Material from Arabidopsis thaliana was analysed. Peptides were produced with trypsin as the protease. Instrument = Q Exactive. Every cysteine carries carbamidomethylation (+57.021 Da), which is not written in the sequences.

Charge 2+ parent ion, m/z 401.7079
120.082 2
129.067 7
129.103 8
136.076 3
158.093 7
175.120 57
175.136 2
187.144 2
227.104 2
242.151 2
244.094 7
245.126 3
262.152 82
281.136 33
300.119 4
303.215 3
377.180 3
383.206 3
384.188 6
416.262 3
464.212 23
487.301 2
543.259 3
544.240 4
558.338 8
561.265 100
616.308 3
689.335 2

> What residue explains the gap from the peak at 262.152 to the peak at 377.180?
The spacing comes out at 115.028. That corresponds to aspartate (D), residue mass 115.027.

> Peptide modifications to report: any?
The answer is no.

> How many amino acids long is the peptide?
8 residues.

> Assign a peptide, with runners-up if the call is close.
GAIPSDSR 99%

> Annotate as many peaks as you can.
561.265 is y5, 262.152 is y2, 175.120 is y1, 281.136 is y5(2+), 464.212 is y4, 129.067 is b2, 158.093 is y1-17, 544.240 is y5-17, 300.119 is int(PSD), 377.180 is y3, 543.259 is y5-18, 245.126 is y2-17, 242.151 is b3